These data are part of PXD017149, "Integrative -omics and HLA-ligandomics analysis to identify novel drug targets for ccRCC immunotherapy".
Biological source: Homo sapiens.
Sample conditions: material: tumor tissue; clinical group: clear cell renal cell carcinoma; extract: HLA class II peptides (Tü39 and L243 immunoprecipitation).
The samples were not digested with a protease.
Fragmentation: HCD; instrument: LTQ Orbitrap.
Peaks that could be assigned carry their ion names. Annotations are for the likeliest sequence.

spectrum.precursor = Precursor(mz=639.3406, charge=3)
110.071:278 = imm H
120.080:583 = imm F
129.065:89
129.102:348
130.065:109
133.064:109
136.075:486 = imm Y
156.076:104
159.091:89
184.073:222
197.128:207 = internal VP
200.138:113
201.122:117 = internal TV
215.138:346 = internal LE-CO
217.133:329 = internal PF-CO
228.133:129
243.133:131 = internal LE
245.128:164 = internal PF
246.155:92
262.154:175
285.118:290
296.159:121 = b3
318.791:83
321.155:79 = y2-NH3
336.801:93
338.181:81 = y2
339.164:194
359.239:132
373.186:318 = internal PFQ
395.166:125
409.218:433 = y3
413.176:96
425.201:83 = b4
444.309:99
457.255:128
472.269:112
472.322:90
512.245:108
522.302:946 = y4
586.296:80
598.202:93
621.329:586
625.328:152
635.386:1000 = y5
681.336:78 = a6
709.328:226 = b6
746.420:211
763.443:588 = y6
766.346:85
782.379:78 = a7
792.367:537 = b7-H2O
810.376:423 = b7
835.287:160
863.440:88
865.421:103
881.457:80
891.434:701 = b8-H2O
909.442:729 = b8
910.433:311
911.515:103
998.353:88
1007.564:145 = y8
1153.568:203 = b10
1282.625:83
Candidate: (-17.03)-QALEFHTVPFQLLARY
Chance of being right: 99%
PTMs: cyclisation to pyroglutamate on the N-terminus
Theoretical neutral mass: 1914.9992 Da
Precursor error: +0.4 ppm
Bond coverage: 10 of 15
Protein's organism: Homo sapiens
Precursor neutral mass: 1915.000 Da
Stretches of unproven order: Q1-L3, F5-H6, P9-F10, R15-Y16